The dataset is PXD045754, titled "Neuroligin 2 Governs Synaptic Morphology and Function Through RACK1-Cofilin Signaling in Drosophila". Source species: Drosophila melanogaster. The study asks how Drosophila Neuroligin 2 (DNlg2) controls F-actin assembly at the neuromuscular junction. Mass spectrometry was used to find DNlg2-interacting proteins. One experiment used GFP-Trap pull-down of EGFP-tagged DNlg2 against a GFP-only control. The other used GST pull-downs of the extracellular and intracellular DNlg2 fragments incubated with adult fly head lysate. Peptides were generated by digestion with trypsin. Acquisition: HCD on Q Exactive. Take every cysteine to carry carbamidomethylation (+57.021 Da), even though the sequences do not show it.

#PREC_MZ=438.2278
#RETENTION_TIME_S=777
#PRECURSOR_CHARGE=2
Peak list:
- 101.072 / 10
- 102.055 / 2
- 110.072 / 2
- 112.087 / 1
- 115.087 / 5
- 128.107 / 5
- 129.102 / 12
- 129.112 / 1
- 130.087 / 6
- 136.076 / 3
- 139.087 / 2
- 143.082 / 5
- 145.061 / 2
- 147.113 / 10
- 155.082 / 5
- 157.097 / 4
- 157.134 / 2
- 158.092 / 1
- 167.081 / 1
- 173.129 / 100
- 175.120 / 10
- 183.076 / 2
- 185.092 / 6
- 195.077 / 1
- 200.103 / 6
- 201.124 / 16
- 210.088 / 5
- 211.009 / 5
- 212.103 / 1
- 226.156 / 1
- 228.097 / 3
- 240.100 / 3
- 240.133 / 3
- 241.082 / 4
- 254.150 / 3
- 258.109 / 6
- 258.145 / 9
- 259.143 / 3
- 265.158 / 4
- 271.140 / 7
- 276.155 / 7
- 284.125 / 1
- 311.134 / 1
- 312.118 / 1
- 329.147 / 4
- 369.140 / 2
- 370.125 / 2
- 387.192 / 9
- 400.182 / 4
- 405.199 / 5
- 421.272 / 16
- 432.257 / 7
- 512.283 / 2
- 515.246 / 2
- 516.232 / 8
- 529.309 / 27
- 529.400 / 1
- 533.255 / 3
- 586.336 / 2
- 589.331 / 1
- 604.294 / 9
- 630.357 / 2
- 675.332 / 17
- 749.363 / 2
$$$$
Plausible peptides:
1. TVAAQEEK (0.60)
2. SLAAQEEK (0.35)
Observed mass: 874.441 Da
Ions assigned under the best match: 147.113 (y1 +K), 276.155 (y2 +E), 405.199 (y3 +E), 533.255 (y4 +Q), 604.294 (y5 +A), 675.332 (y6 +A), 201.124 (b2 +TV), 129.102 (y1-H2O), 130.087 (y1-NH3), 258.145 (y2-H2O), 515.246 (y4-H2O), 516.232 (y4-NH3), 254.150 (b3-H2O), 173.129 (a2), 115.087 (internal AA-CO), 143.082 (internal AA), 200.103 (internal AQ), 240.100 (internal QE-H2O), 258.109 (internal QE), 271.140 (internal AAQ), 311.134 (internal AQE-H2O), 329.147 (internal AQE), 400.182 (internal AAQE), 101.072 (imm. Q), 102.055 (imm. E)